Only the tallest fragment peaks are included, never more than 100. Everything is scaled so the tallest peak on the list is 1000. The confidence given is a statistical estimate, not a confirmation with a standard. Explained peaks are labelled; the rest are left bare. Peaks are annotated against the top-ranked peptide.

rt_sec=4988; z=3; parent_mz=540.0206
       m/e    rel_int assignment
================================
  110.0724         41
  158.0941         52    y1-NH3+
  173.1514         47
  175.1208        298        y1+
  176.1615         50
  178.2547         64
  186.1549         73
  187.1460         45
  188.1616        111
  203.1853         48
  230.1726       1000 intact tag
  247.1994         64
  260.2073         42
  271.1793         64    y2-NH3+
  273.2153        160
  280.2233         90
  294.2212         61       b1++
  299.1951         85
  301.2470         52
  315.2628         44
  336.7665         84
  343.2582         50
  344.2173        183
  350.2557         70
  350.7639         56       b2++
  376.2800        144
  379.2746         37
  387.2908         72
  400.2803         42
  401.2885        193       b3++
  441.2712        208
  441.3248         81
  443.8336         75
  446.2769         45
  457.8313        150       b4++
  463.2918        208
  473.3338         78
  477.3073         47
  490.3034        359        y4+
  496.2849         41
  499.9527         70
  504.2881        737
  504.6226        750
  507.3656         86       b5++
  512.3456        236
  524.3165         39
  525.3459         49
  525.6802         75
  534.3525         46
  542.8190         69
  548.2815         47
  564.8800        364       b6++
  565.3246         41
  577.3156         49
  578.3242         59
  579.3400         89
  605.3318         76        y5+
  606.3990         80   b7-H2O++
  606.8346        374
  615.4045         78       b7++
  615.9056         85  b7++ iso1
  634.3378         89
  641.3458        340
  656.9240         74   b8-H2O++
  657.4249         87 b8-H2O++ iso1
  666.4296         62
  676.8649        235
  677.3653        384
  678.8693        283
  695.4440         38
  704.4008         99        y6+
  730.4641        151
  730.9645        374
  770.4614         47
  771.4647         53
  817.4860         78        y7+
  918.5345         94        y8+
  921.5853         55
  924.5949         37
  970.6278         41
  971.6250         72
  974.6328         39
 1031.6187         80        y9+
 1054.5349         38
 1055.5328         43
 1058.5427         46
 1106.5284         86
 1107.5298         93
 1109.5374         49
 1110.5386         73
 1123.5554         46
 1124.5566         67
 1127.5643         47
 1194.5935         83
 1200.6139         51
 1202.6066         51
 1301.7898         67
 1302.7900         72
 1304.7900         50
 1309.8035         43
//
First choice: (+229.16)-K(+229.16)LTIVDTTLR, very strong
PTMs: a TMT 6/10/11-plex tag on the N-terminus and a TMT 6/10/11-plex tag on K1
Intensity explained: 29%
From protein: Homocitrate synthase (Dhaf_1522, B8FP49)
Species: Desulfitobacterium hafniense

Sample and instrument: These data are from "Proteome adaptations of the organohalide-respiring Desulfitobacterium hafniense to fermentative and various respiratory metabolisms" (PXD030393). The sample was prepared from Desulfitobacterium hafniense DCB-2. Conditions of this sample: strain: DCB-2; material: cells; extract: OFF-Gel peptide fraction; fraction: 12. For digestion, trypsin was used. MS2 spectra: HCD, acquired on Orbitrap Fusion Lumos.